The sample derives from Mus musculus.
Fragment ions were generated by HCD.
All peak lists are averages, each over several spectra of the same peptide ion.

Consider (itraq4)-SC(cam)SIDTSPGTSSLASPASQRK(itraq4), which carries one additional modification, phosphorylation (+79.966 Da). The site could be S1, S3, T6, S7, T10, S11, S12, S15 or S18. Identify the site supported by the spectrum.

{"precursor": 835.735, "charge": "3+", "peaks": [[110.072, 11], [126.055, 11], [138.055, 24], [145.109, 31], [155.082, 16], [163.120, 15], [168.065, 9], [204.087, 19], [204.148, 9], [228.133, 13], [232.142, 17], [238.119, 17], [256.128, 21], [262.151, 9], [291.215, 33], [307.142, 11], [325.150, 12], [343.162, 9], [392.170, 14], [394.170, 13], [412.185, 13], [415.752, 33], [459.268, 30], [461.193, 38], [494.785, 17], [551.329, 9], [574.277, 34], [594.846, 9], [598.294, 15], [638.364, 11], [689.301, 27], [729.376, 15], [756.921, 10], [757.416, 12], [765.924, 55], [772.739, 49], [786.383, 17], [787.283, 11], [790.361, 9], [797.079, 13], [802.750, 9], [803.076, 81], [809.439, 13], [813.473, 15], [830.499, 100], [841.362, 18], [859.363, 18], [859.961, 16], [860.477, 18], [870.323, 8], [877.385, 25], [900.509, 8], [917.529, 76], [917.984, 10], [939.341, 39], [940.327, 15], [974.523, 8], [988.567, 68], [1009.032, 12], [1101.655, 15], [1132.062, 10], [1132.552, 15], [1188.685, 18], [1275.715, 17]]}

Localization to S3 is in line with b1 at 232.142 and b2 at 392.170; localization to S1 is not. Supporting ion data: b5 at 787.283 and y16^2+ at 859.961. Fit: S3, not T6. Placement on S3 fits b5 at 787.283, y15^2+ at 809.439 and y16^2+ at 859.961; placement on S7 does not. (itraq4)-SC(cam)S(ph)IDTSPGTSSLASPASQRK(itraq4), with S3 as the site.

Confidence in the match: 98%
Matched peaks:
- 291.215: y1
- 830.499: y6
- 415.752: y6^2+
- 917.529: y7
- 459.268: y7^2+
- 988.567: y8
- 494.785: y8^2+
- 1101.655: y9
- 551.329: y9^2+
- 1188.685: y10
- 594.846: y10^2+
- 1275.715: y11
- 638.364: y11^2+
- 765.924: y14^2+
- 809.439: y15^2+
- 859.961: y16^2+
- 232.142: b1
- 392.170: b2
- 787.283: b5
- 813.473: y6-NH3
- 900.509: y7-NH3
- 756.921: y14-H2O^2+
- 757.416: y14-NH3^2+
- 461.193: b3-H3PO4
- 574.277: b4-H3PO4
- 689.301: b5-H3PO4
- 790.361: b6-H3PO4
- 870.323: b6-H2O
- 877.385: b7-H3PO4
- 204.148: a1
- 803.076: precursor-H3PO4^3+
- 155.082: internal-PG
- 238.119: internal-PGT-H2O
- 256.128: internal-PGT
- 343.162: internal-TSPG
- 145.109: tag ion
- 860.477: y16^2+ isotope